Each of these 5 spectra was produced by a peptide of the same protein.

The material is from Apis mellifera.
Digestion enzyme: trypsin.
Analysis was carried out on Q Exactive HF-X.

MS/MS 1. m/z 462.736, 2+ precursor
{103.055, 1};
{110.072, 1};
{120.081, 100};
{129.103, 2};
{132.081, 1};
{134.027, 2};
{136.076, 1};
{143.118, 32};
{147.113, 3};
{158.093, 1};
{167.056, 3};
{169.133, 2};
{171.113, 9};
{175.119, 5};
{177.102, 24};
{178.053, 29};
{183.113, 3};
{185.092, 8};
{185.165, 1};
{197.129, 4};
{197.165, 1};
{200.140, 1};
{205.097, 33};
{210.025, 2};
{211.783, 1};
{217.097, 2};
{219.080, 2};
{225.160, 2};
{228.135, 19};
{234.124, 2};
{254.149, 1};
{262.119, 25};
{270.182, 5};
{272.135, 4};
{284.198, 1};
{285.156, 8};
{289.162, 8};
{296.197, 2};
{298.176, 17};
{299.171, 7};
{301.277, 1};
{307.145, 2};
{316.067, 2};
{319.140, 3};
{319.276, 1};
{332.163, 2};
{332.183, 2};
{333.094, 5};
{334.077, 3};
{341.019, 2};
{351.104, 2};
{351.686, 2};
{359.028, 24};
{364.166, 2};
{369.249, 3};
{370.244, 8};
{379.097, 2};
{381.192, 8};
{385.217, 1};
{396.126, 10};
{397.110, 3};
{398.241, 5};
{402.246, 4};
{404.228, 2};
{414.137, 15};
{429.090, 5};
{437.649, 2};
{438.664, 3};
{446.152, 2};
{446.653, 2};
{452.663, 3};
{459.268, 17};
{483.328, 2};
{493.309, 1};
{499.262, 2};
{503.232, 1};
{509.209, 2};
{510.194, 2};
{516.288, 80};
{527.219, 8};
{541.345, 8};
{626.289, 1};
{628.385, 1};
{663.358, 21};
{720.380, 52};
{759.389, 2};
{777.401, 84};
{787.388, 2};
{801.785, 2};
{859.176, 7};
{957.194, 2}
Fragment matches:
* 120.081 = Imm-F
* 777.401 = y9
* 516.288 = y6
* 720.380 = y8
* 205.097 = b2
* 143.118 = int GL-CO
* 262.119 = b3
* 177.102 = a2
* 663.358 = y7
* 228.135 = int GGL
* 459.268 = y5
* 171.113 = int GL
* 289.162 = y3
* 285.156 = int GGLG
* 175.119 = y1
* 272.135 = y3-NH3
* 402.246 = y4
* 319.140 = int GGFG
* 234.124 = a3
* 499.262 = y6-NH3
* 332.183 = y7++
* 158.093 = y1-NH3
* 385.217 = y4-NH3
Match: FGGFGGLGGR
Reliability: high, 90%

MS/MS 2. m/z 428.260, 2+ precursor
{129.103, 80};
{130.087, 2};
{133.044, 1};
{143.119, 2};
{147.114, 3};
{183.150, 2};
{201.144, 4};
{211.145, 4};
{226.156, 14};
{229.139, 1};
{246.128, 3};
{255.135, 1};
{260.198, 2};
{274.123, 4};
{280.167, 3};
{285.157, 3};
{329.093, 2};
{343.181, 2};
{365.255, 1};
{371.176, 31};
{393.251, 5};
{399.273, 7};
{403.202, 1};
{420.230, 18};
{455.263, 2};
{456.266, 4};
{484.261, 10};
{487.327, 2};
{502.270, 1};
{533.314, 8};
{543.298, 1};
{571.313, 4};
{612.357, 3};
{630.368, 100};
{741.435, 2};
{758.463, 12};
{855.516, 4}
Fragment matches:
* 630.368 = y5
* 129.103 = y1-H2O
* 371.176 = int PLC[Carbamidomethyl]
* 420.230 = y3
* 226.156 = b2
* 758.463 = y6
* 484.261 = int PLC[Carbamidomethyl]I
* 533.314 = y4
* 211.145 = int PL
* 274.123 = int LC[Carbamidomethyl]
* 855.516 = prec
* 246.128 = int LC[Carbamidomethyl]-CO
* 147.114 = y1
* 260.198 = y2
* 183.150 = int PL-CO
* 741.435 = y6-NH3
* 130.087 = y1-NH3
* 133.044 = Imm-C(cam)
* 403.202 = y3-NH3
Match: PKPLC[Carbamidomethyl]IK
Reliability: very high, 99%

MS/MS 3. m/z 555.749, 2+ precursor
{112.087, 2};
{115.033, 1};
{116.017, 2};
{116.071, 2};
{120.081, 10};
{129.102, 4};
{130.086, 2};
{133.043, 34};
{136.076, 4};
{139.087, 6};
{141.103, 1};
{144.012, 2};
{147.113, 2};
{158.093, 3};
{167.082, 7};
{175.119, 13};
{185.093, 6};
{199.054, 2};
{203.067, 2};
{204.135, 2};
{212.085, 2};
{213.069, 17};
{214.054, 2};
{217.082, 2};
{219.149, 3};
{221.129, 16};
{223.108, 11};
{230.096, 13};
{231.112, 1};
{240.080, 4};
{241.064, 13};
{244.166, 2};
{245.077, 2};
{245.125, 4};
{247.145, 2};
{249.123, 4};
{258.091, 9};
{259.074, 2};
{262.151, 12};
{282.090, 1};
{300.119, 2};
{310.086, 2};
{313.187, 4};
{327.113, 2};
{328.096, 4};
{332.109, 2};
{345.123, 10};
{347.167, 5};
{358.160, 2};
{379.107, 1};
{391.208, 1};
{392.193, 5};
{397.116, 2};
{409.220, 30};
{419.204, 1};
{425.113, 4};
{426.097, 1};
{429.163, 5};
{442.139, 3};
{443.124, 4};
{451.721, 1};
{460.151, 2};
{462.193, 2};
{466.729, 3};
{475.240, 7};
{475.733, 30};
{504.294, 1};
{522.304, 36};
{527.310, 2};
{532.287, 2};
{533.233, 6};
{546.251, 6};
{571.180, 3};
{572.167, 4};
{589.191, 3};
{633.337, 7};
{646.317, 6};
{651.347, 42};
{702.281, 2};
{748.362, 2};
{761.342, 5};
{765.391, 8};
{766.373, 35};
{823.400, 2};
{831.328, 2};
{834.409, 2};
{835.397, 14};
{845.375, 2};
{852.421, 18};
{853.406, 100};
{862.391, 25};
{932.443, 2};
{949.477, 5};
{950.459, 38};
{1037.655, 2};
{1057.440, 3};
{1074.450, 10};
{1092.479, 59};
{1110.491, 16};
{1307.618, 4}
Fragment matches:
* 853.406 = y7
* 651.347 = y5
* 950.459 = y8
* 522.304 = y4
* 766.373 = y6
* 133.043 = a1
* 475.733 = y8++
* 409.220 = y3
* 1110.491 = prec
* 835.397 = y7-H2O
* 230.096 = a2
* 175.119 = y1
* 262.151 = y2
* 120.081 = Imm-F
* 345.123 = b3
* 258.091 = b2
* 167.082 = int PS-H2O
* 633.337 = y5-H2O
* 185.093 = int PS
* 429.163 = int PSN[Deamidated]E
* 392.193 = y3-NH3
* 572.167 = b5-NH3
* 245.125 = y2-NH3
* 443.124 = b4-NH3
* 240.080 = b2-H2O
* 442.139 = b4-H2O
* 466.729 = y8-H2O++
* 571.180 = b5-H2O
* 158.093 = y1-NH3
* 589.191 = b5
* 748.362 = y6-H2O
* 332.109 = int SN[Deamidated]E
* 932.443 = y8-H2O
* 300.119 = int PSN[Deamidated]
* 245.077 = int N[Deamidated]E
* 217.082 = int N[Deamidated]E-CO
* 831.328 = b7-H2O
* 203.067 = int SN[Deamidated]
* 702.281 = b6
* 460.151 = b4
* 327.113 = b3-H2O
* 112.087 = Imm-R-NH3
* 358.160 = int N[Deamidated]EI
* 391.208 = y3-H2O
* 504.294 = y4-H2O
Match: C[Carbamidomethyl]PSN[Deamidated]EIFSR
Reliability: very high, 99%

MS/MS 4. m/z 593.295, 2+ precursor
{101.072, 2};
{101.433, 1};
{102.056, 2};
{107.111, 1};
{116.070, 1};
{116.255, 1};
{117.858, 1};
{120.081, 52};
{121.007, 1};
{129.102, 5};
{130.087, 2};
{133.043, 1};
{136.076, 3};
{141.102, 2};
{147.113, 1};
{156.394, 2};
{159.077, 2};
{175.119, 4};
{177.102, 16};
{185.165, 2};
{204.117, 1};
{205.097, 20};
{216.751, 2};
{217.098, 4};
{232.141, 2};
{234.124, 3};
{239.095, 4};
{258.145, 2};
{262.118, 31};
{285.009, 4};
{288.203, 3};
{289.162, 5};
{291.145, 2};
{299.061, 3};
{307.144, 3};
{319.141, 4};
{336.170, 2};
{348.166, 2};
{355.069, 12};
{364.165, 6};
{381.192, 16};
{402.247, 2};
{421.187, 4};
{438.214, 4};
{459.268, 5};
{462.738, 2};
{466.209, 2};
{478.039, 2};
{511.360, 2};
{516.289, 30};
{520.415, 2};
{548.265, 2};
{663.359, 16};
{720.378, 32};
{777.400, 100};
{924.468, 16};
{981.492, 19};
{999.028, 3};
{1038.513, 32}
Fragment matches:
* 777.400 = y9
* 120.081 = Imm-F
* 720.378 = y8
* 1038.513 = y12
* 262.118 = b3
* 516.289 = y6
* 205.097 = b2
* 981.492 = y11
* 177.102 = a2
* 924.468 = y10
* 663.359 = y7
* 289.162 = y3
* 459.268 = y5
* 175.119 = y1
* 319.141 = int GGFG
* 438.214 = a5
* 234.124 = a3
* 462.738 = y10++
* 232.141 = y2
* 466.209 = b5
* 402.247 = y4
Match: FGGFGGFGGLGGR
Reliability: very high, 99%

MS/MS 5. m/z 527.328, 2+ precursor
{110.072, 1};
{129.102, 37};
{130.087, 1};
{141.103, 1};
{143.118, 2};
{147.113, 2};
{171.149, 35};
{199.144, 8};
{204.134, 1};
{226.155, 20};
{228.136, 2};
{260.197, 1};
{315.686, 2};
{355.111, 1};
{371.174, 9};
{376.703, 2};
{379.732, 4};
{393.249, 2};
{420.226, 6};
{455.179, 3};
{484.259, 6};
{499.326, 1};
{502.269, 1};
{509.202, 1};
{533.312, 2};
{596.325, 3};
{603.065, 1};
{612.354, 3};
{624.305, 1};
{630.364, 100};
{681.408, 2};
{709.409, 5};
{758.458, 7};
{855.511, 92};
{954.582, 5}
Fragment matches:
* 630.364 = y5
* 855.511 = y7
* 129.102 = y1-H2O
* 171.149 = a2
* 226.155 = int PK
* 371.174 = int PLC[Carbamidomethyl]
* 199.144 = b2
* 758.458 = y6
* 484.259 = int PLC[Carbamidomethyl]I
* 420.226 = y3
* 709.409 = int PKPLC[Carbamidomethyl]I
* 954.582 = y8
* 379.732 = y6++
* 596.325 = int PKPLC[Carbamidomethyl]
* 533.312 = y4
* 147.113 = y1
* 315.686 = y5++
* 130.087 = y1-NH3
* 204.134 = b4-NH3++
* 260.197 = y2
Match: VVPKPLC[Carbamidomethyl]IK
Reliability: very high, 99%

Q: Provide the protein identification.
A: Allergen Api m 6.03 / Api m 6.04 (P83563).

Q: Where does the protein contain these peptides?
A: FGGFGGFGGLGGR (22-34), FGGFGGLGGR (25-34), CPSNEIFSR (37-45), VVPKPLCIK (57-65), PKPLCIK (59-65).

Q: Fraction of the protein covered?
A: 31 out of 92 residues (34%).